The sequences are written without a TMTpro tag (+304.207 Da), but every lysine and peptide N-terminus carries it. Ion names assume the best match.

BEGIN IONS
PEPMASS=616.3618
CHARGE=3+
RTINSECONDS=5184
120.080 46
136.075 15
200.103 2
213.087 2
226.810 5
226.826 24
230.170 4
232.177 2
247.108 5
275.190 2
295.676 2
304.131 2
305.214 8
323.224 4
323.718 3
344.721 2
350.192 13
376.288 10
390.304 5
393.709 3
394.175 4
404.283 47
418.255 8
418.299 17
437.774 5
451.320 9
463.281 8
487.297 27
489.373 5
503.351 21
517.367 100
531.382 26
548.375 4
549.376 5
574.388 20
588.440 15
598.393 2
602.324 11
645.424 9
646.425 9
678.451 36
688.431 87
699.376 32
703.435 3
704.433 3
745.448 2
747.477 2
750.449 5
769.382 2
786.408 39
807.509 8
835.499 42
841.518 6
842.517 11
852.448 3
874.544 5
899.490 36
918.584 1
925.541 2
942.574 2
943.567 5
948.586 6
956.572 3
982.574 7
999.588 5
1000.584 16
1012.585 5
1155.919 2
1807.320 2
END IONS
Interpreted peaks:
ion	m/z
y4	487.297
y5	602.324
y6	699.376
y6^2+	350.192
y7	786.408
y7^2+	393.709
y8	899.490
y9	1012.585
b1	404.283
b2	503.351
b3	574.388
b4	688.431
b5	835.499
b6	948.586
y7-NH3	769.382
a1	376.288
a5	807.509
AQ internal	200.103
PD internal	213.087
imm(F)	120.080
whole tag	305.214
Ranked matches:
* VVANFLLSPDAQLR (prob. 99%)
Modifications: only the fixed ones; Chemical formula: C78[13C]7H140N20[15N]2O23; Bond coverage: 10 of 13; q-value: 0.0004

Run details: The digestion used trypsin. MS/MS acquired on Orbitrap Fusion Lumos.